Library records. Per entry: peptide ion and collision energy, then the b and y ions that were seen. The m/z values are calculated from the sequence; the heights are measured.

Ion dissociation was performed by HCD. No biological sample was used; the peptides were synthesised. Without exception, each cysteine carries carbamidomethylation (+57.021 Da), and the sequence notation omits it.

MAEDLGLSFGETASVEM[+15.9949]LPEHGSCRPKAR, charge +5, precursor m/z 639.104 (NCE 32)
175.119 158 = y1
203.085 129 = b2
246.156 13 = y2
332.127 59 = b3
356.854 14 = y9+++
432.219 70 = y11+++
447.154 91 = b4
466.248 69 = y8++
469.914 16 = y12+++
471.304 38 = y4
518.926 66 = y13+++
534.778 162 = y9++
560.238 58 = b5
561.940 166 = y14+++
594.963 161 = y15+++
599.299 97 = y10++
617.260 141 = b6
623.973 262 = y16+++
647.652 104 = y17+++
647.825 999 = y11++
681.335 91 = y18+++
704.367 270 = y12++
724.349 53 = y19+++
730.344 92 = b7
743.356 83 = y20+++
777.885 177 = y13++
792.379 35 = y21+++
817.376 69 = b8
821.390 42 = y22+++
842.406 264 = y14++
874.468 34 = y7
891.941 98 = y15++
935.457 166 = y16++
970.975 50 = y17++
1021.499 58 = y18++

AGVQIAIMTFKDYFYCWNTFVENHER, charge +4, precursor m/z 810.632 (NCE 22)
129.066 44 = b2
175.119 59 = y1
228.134 431 = b3
278.135 16 = y4++
304.162 14 = y2
356.193 329 = b4
469.277 276 = b5
516.249 24 = y8++
540.314 109 = b6
552.240 49 = y12+++
555.263 21 = y4
573.270 19 = y9++
601.263 22 = y13+++
638.342 21 = b12++
653.398 69 = b7
666.310 43 = y10++
684.306 47 = y5
719.874 26 = b13++
746.325 86 = y11++
783.374 96 = y6
784.439 61 = b8
785.681 46 = y17+++
819.364 117 = y18+++
827.857 175 = y12++
863.044 200 = y19+++
900.739 298 = y20+++
901.391 420 = y13++
924.418 999 = y21+++
962.112 619 = y22+++
1004.798 608 = y23+++
1031.490 45 = y8
1037.821 59 = y24+++
1056.828 52 = y25+++

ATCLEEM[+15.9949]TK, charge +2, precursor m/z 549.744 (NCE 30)
147.113 743 = y1
173.092 408 = b2
248.160 91 = y2
333.123 121 = b3
395.196 184 = y3
446.207 36 = b4
463.702 467 = y7++
514.225 119 = y8++
524.238 386 = y4
653.281 999 = y5
766.365 897 = y6
926.396 629 = y7

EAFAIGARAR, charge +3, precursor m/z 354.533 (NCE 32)
175.119 211 = y1
201.087 13 = b2
237.151 21 = y4++
246.156 61 = y2
265.662 347 = y5++
322.204 555 = y6++
357.722 999 = y7++
431.256 427 = y8++
466.775 66 = y9++
530.316 184 = y5
643.400 51 = y6
714.437 25 = y7

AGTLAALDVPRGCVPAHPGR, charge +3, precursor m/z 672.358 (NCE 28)
129.066 8 = b2
175.119 12 = y1
230.114 178 = b3
317.675 47 = y6++
329.193 27 = y3
343.198 76 = b4
414.235 96 = b5
466.252 8 = y4
485.272 59 = b6
598.356 18 = b7
602.312 164 = y11++
634.342 80 = y6
651.846 272 = y12++
709.359 424 = y13++
713.383 16 = b8
765.902 521 = y14++
801.420 920 = y15++
836.939 999 = y16++
893.481 155 = y17++
944.005 22 = y18++
972.515 13 = y19++

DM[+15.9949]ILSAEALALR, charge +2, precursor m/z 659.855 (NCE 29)
175.119 47 = y1
263.070 999 = b2
288.203 33 = y2
359.240 81 = y3
376.154 590 = b3
472.324 45 = y4
489.238 79 = b4
528.824 4 = y10++
543.361 93 = y5
576.270 22 = b5
602.342 3 = y11++
647.307 5 = b6
672.404 122 = y6
743.441 195 = y7
776.349 6 = b7
830.473 696 = y8
847.387 9 = b8
943.557 436 = y9
960.471 4 = b9
1031.508 2 = b10
1056.641 200 = y10

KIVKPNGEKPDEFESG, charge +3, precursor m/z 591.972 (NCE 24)
163.071 639 = y2
242.186 38 = b2
292.114 60 = y3
603.846 60 = b11++
668.367 86 = b12++
741.901 297 = b13++
766.865 136 = y14++
806.422 999 = b14++
823.407 274 = y15++
1094.464 60 = y10

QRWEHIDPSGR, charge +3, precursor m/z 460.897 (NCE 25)
175.119 15 = y1
208.616 72 = y4++
232.140 5 = y2
266.130 8 = y5++
285.167 11 = b2
300.648 6 = b4++
319.172 22 = y3
322.672 17 = y6++
369.178 561 = b5++
391.201 57 = y7++
416.225 999 = y4
425.720 149 = b6++
455.723 7 = y8++
471.246 7 = b3
483.233 773 = b7++
531.252 405 = y5
531.759 4 = b8++
548.762 19 = y9++
575.275 8 = b9++
600.289 123 = b4
603.786 7 = b10++
626.813 5 = y10++
644.336 139 = y6
737.348 229 = b5
781.395 5 = y7
850.432 4 = b6
965.459 14 = b7

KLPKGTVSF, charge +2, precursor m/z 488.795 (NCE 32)
166.086 478 = y1
242.186 139 = b2
253.118 409 = y2
339.239 25 = b3
352.187 12 = y3
362.739 7 = b7++
368.205 25 = y7++
406.255 10 = b8++
453.234 15 = y4
467.334 12 = b4
510.256 16 = y5
625.403 24 = b6
638.351 60 = y6
724.472 142 = b7
735.404 999 = y7
811.504 78 = b8
848.488 128 = y8

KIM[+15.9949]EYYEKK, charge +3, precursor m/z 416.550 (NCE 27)
147.113 685 = y1
275.208 457 = y2
284.160 179 = y4++
365.692 415 = y5++
404.250 516 = y3
503.731 246 = y7++
518.264 694 = b4
567.314 999 = y4
681.328 254 = b5
730.377 177 = y5

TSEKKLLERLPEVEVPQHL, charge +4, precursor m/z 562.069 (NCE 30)
132.102 131 = y1
189.087 48 = b2
247.640 340 = y4++
269.161 505 = y2
297.174 36 = y5++
344.205 10 = b6++
397.219 44 = y3
400.747 9 = b7++
432.594 13 = b11+++
475.608 193 = b12+++
494.272 999 = y4
508.631 102 = b13+++
524.277 26 = y9++
543.319 23 = b9++
551.645 228 = b14+++
574.320 31 = b5
584.668 29 = b15+++
593.341 197 = y5
599.861 50 = b10++
643.382 46 = y16+++
686.397 35 = y17+++
687.404 35 = b6
705.392 41 = b18+++
712.909 517 = b12++
715.407 81 = y18+++
722.383 101 = y6
723.391 70 = y12++
762.443 356 = b13++
779.933 25 = y13++
821.452 17 = y7
826.965 844 = b14++
876.499 132 = b15++
1198.715 11 = b10

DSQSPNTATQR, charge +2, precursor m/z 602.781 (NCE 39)
175.119 297 = y1
203.066 63 = b2
394.206 65 = y7++
475.262 102 = y4
576.310 104 = y5
690.353 120 = y6
787.406 999 = y7
874.438 450 = y8

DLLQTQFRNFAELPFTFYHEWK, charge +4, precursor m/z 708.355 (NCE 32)
147.113 127 = y1
229.118 949 = b2
333.192 213 = y2
342.202 200 = b3
462.235 70 = y3
505.740 102 = y7++
599.294 198 = y4
627.801 999 = y9++
684.343 132 = y10++
762.357 210 = y5
830.406 52 = y19+++
909.425 280 = y6
1010.473 441 = y7
1157.542 246 = y8
1181.076 69 = y18++
1254.594 993 = y9